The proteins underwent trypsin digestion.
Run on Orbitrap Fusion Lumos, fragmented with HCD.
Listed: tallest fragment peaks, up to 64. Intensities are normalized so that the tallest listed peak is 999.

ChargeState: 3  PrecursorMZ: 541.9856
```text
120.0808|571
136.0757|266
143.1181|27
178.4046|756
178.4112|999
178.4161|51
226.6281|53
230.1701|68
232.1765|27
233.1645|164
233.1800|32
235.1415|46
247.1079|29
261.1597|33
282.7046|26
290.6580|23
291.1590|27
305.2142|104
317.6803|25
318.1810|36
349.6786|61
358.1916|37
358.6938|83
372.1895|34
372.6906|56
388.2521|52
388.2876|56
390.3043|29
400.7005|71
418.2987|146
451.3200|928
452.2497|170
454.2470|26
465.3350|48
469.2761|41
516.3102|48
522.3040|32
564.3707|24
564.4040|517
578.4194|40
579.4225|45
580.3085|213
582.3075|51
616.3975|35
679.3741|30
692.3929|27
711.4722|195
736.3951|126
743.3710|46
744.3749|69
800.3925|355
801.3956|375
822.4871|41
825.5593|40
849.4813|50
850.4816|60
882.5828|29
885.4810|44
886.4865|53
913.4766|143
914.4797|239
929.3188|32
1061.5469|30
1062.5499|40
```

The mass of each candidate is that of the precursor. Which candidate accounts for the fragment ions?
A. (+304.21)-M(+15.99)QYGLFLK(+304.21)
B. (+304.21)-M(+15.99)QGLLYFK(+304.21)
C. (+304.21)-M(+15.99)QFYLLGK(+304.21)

Answer: A, (+304.21)-M(+15.99)QYGLFLK(+304.21). How many b and y ions does each candidate match? 9 for A, 3 for B and 3 for C.

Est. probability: 0.99
Interpreted peaks: {"Imm-F": 120.0808, "Imm-Y": 136.0757, "int LF-CO": 233.1645, "int LF": 261.1597, "y2^2": 282.7046, "whole tag": 305.2142, "int GLF": 318.1810, "y1": 451.3200, "b1": 452.2497, "b2-CH4SO": 516.3102, "y2": 564.4040, "b2": 580.3085, "b3-CH4SO": 679.3741, "y3": 711.4722, "b4-CH4SO": 736.3951, "b3": 743.3710, "b4": 800.3925, "b5-CH4SO": 849.4813, "a5": 885.4810, "b5": 913.4766}